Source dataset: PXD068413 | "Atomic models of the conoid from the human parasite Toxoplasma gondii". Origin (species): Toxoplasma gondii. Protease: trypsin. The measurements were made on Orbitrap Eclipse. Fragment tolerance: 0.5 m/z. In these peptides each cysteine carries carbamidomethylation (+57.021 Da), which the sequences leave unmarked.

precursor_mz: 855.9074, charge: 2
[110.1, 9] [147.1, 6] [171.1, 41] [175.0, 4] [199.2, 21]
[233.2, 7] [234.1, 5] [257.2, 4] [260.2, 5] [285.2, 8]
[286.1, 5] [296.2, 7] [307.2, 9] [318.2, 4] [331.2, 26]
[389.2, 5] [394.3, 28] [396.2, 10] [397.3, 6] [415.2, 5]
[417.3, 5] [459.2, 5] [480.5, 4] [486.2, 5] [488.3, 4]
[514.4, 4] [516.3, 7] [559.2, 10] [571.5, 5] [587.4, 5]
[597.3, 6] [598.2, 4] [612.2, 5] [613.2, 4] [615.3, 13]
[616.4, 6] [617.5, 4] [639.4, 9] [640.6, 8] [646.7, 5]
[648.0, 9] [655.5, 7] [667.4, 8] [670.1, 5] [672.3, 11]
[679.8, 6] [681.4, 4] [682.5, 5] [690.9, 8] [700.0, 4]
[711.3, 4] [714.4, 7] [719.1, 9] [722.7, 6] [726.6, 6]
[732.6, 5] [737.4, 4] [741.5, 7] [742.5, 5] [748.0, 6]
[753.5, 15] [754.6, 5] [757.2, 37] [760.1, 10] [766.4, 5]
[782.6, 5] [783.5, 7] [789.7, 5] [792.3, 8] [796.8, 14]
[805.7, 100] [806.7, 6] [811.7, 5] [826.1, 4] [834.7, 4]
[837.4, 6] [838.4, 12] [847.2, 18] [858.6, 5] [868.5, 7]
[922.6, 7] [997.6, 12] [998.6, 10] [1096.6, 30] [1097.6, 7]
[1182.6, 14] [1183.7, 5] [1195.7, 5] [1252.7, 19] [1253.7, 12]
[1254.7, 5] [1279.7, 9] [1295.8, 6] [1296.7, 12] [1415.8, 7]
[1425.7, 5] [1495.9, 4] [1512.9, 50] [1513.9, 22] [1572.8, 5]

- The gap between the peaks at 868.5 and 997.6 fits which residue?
  Here the gap is 129.1, a match for glutamate (E) with its residue mass of 129.0.

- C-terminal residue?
  The residue is lysine (K).

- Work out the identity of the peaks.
  147.1 is y1, 331.2 is y3, 639.4 is y7, 753.5 is y8, 868.5 is y9, 997.6 is y10, 1096.6 is y11, 1195.7 is y12, 1252.7 is y13, 1415.8 is y14, 1512.9 is y15, 757.2 is y15^2+, 805.7 is y16^2+, 199.2 is b2, 296.2 is b3, 459.2 is b4, 516.3 is b5, 615.3 is b6, 714.4 is b7, 690.9 is b14^2+, 597.3 is b6-H2O, 171.1 is a2, 488.3 is a5, 587.4 is a6, 847.2 is parent-H2O^2+, 110.1 is imm. H, 616.4 is b6 isotope, 754.6 is y8 isotope, 998.6 is y10 isotope, 1097.6 is y11 isotope, 1253.7 is y13 isotope, 1513.9 is y15 isotope

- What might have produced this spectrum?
  TPPYGVVEDNGGGHPSK
Reliability: almost certain

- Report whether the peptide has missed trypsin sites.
  No missed cleavages.